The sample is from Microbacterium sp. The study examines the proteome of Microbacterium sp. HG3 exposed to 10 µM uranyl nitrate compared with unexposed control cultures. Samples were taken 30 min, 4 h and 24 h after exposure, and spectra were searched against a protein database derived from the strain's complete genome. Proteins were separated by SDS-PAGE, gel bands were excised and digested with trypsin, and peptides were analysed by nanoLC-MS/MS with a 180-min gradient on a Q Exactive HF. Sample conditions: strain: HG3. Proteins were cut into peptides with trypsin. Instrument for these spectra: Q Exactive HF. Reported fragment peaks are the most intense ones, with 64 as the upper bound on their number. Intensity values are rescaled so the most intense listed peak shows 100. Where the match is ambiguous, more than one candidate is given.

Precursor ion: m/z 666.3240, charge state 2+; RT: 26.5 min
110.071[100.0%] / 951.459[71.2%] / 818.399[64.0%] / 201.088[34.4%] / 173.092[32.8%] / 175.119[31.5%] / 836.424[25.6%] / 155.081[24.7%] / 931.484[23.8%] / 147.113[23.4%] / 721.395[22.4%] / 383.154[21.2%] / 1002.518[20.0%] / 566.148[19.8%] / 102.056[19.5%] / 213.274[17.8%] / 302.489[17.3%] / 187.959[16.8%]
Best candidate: TAAHDDAGSLFAR
Est. probability: 0.90
Runners-up: EAEALAETDQVR (confidence 0.05)
More than one sequence is compatible with the scan.
Modifications: none | Molecular formula: C56H86N18O20 | Monoisotopic mass: 1330.6266 Da | Intensity explained: 53% | Cleavages seen: 5 of 12 | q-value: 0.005 | Observed mass: 1330.633 Da | Residues whose order the peaks leave open: T1-A2, A3-H4, A7-A12
Fragment ions under the best match:
H immonium 110.07
y9 951.46
b2 173.09
y1 175.12
y8 836.42
b2-H2O 155.08
y7 721.40